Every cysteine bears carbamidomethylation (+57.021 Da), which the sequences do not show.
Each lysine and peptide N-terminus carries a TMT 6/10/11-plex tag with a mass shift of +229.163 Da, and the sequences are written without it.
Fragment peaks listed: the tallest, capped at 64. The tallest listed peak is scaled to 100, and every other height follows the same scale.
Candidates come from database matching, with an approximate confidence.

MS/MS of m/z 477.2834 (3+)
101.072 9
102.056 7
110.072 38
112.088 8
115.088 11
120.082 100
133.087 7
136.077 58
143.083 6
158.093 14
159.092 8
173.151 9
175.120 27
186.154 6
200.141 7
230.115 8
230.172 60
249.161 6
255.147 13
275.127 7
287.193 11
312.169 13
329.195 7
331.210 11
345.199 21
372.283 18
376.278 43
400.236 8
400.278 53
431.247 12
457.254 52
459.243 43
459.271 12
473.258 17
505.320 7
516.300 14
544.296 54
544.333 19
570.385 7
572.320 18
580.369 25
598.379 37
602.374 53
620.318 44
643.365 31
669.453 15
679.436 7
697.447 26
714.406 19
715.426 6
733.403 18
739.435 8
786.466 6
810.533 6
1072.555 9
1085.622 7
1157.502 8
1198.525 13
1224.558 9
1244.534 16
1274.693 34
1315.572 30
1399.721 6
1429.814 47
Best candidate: GIPTVLYGAGPR, 99%
PTMs: only the fixed ones
Molecular formula: C63[13C]4H109N16[15N]O17
Calculated monoisotopic mass: 1428.8292 Da
Precursor error: -0.6 ppm
Share of listed intensity explained: 40%
Protein match: M20/M25/M40 family metallo-hydrolase (H16_A3588, Q0K5S5)
Organism: Cupriavidus necator
Observed mass: 1428.828 Da
Order not fixed by the main ion series: P3-T4, G10-P11
Ions assigned:
101.072 9 n/a
102.056 7 n/a
110.072 38 n/a
112.088 8 imm R-17
115.088 11 n/a
120.082 100 n/a
133.087 7 n/a
136.077 58 imm Y
143.083 6 n/a
158.093 14 y1-17
159.092 8 n/a
173.151 9 n/a
175.120 27 y1
186.154 6 n/a
200.141 7 n/a
230.115 8 n/a
230.172 60 cleaved tag
249.161 6 n/a
255.147 13 y2-17
275.127 7 n/a
287.193 11 b1
312.169 13 y3-17
329.195 7 y3
331.210 11 n/a
345.199 21 n/a
372.283 18 a2
376.278 43 n/a
400.236 8 y4
400.278 53 b2
431.247 12 n/a
457.254 52 y5
459.243 43 n/a
459.271 12 n/a
473.258 17 n/a
505.320 7 n/a
516.300 14 n/a
544.296 54 n/a
544.333 19 n/a
570.385 7 a4
572.320 18 n/a
580.369 25 b4-18
598.379 37 b4
602.374 53 n/a
620.318 44 y6
643.365 31 n/a
669.453 15 a5
679.436 7 b5-18
697.447 26 b5
714.406 19 n/a
715.426 6 parent(2+)
733.403 18 y7
739.435 8 n/a
786.466 6 n/a
810.533 6 b6
1072.555 9 n/a
1085.622 7 n/a
1157.502 8 n/a
1198.525 13 n/a
1224.558 9 n/a
1244.534 16 n/a
1274.693 34 n/a
1315.572 30 n/a
1399.721 6 n/a
1429.814 47 n/a

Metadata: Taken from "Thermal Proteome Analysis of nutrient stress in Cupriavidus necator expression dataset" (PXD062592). The sample analysed here came from Cupriavidus necator H16. The sample: strain: H16; material: cells. The proteins underwent trypsin digestion. Instrument = Q Exactive. Fragment m/z values are singly charged equivalents where a charge could be assigned, and as recorded otherwise.